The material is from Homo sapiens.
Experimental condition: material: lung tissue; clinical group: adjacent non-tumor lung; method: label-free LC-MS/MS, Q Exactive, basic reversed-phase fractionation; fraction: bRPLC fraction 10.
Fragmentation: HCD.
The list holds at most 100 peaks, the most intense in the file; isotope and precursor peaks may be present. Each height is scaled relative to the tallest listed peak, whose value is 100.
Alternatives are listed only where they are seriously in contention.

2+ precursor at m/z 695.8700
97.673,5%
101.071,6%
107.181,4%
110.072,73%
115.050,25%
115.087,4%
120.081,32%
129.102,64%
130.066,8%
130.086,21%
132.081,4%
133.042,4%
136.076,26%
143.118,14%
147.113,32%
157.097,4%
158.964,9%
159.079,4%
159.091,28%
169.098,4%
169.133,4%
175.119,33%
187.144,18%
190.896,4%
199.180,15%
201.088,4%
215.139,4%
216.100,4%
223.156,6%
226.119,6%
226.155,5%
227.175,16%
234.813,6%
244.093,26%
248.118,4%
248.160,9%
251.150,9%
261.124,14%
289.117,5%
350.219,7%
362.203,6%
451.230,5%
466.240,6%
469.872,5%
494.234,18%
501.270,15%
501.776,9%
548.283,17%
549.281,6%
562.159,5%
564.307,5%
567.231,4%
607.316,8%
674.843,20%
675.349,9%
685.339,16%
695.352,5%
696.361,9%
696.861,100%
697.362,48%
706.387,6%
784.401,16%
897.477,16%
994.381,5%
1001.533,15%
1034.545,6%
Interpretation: (carb)-AELHLVHWNTK (0.90)
Mods: carbamylation on the N-terminus
Formula: C63H95N19O17
Calculated mass: 1389.7153 Da
Error: +7.3 ppm
Matched intensity: 44%
Bonds covered: 10 of 10
Protein match: Carbonic anhydrase 2 (CA2, P00918)
Organism: Homo sapiens
Measured neutral mass: 1389.725 Da
Residues the ladder does not order: none
Annotation: 147.11: y1, 248.16: y2, 362.20: y3, 548.28: y4, 685.34: y5, 784.40: y6, 897.48: y7, 1034.55: y8, 115.05: b1, 244.09: b2, 494.23: b4, 607.32: b5, 706.39: b6, 129.10: y1-H2O, 130.09: y1-NH3, 216.10: a2, 466.24: a4, 223.16: int. LH-CO, 251.15: int. LH, 350.22: int. HLV, 110.07: immonium H, 159.09: immonium W